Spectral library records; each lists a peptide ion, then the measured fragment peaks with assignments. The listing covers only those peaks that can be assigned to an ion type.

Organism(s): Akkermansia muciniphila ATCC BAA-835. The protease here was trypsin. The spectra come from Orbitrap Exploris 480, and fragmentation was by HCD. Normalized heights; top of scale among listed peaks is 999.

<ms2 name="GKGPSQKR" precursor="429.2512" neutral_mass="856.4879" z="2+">
<mzs>168.113 169.097 175.119 186.123 214.119 225.134 243.145 303.214 308.182 336.693 370.173 400.741 420.250 420.735 518.305 615.357 654.364 655.354 672.379 683.389</mzs>
<intensities>15 49 96 196 20 35 31 23 46 254 15 73 48 40 67 236 15 62 999 23</intensities>
<ion>"b2-H2O" "b2-NH3" "y1" "b2" "b5++" "b3-H2O" "b3" "y2" "y5++" "y6++" "internal GPSQ" "y7++" "precursor-H2O++" "precursor-NH3++" "y4" "y5" "y6-H2O" "y6-NH3" "y6" "b7"</ion>
</ms2>
Conf.: 99%

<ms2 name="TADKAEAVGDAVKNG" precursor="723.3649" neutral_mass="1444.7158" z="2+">
<mzs>145.096 173.056 173.092 190.080 228.171 244.129 288.118 301.150 315.167 318.177 343.161 416.214 417.243 469.239 471.255 479.727 487.251 488.284 515.247 579.806 585.295 616.292 637.325 642.317 643.302 660.331 676.847 677.336 685.847 687.332 714.362 714.852 742.374 759.401 768.387 786.398 813.413 830.434 843.415 940.427 941.458 942.453 958.450 959.476 1011.477 1013.495 1029.487 1030.510 1100.554 1110.538 1128.552 1256.620 1273.634</mzs>
<intensities>183 121 213 151 119 377 211 144 109 999 179 207 105 197 80 262 449 193 159 159 72 357 206 78 101 501 118 139 408 323 215 629 98 256 74 643 79 270 73 75 83 100 301 435 130 103 548 622 81 114 776 86 97</intensities>
<ion>"a2" "y2-NH3" "b2" "y2" "internal VK" "internal DK" "b3" "y3-NH3" "internal ADK" "y3" "internal AVGD" "b4" "y4" "b5-H2O" "y5-NH3" "b10++" "b5" "y5" "b11++" "y12++" "y6-H2O" "b6" "y13++" "y7-H2O" "y7-NH3" "y7" "b14-H2O++" "b14-NH3++" "b14++" "b7" "precursor-H2O++" "precursor-NH3++" "y8-NH3" "y8" "b8-H2O" "b8" "y9-NH3" "y9" "b9" "b10-H2O" "y10-H2O" "y10-NH3" "b10" "y10" "b11-H2O" "y11-NH3" "b11" "y11" "a12" "b12-H2O" "b12" "y13-NH3" "y13"</ion>
</ms2>
Conf.: 99%

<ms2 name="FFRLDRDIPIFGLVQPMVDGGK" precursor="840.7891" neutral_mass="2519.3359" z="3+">
<mzs>101.071 104.053 120.081 129.102 130.086 147.113 204.135 261.156 376.181 475.251 475.746 703.343 739.394 795.937 835.446 845.475 909.509 930.486 950.493 1023.552 1045.556 1046.542 1073.094 1130.607 1187.624</mzs>
<intensities>219 165 523 999 106 276 117 437 276 142 313 402 145 243 232 245 790 126 107 292 154 140 197 463 170</intensities>
<ion>"imm. Q" "imm. M" "imm. F" "y1-H2O" "y1-NH3" "y1" "y2" "y3" "y4" "y5" "b7++" "y7" "b12++" "b13++" "b6" "b14++" "b15++" "y9" "b7" "b17++" "b8-H2O" "b8-NH3" "b18++" "b19++" "b21++"</ion>
</ms2>
Conf.: 99%

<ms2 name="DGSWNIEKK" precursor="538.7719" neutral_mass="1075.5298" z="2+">
<mzs>129.102 130.086 145.061 147.113 159.092 173.056 232.092 242.076 246.124 260.087 274.119 275.207 301.128 357.179 386.240 400.719 404.251 409.231 428.157 443.743 452.748 472.254 481.259 517.335 529.768 560.207 614.354 631.379 673.292 800.430 817.456 904.487</mzs>
<intensities>396 178 266 463 905 488 161 88 126 217 157 708 161 92 243 132 313 320 133 160 513 162 764 273 337 107 240 999 146 117 869 275</intensities>
<ion>"y1-H2O" "y1-NH3" "a2" "y1" "imm. W" "b2" "a3" "b3-H2O" "internal SW-CO" "b3" "internal SW" "y2" "internal WN" "internal NIE" "y3-H2O" "y6-NH3++" "y3" "y6++" "b4-H2O" "y7-H2O++" "y7++" "y8-H2O++" "y8++" "y4" "precursor-H2O++" "b5" "y5-NH3" "y5" "b6" "y6-NH3" "y6" "y7"</ion>
</ms2>
Conf.: 99%

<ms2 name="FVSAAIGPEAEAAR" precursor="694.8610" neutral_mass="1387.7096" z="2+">
<mzs>120.081 159.077 175.119 219.149 230.113 247.144 316.166 317.196 329.181 334.176 343.199 387.204 400.700 405.214 446.233 448.255 458.237 476.251 517.272 589.334 743.368 783.366 800.389 913.474 984.511 1055.546 1142.578</mzs>
<intensities>210 30 59 290 99 140 58 27 45 60 32 70 17 43 20 47 52 108 56 18 346 23 999 426 240 104 406</intensities>
<ion>"imm. F" "internal SA" "y1" "a2" "internal SAA" "b2" "b3-H2O" "y3" "internal VSAA" "b3" "internal SAAI" "b4-H2O" "y8++" "b4" "y4" "a5" "b5-H2O" "b5" "y5" "b6" "y7" "y8-NH3" "y8" "y9" "y10" "y11" "y12"</ion>
</ms2>
Conf.: 99%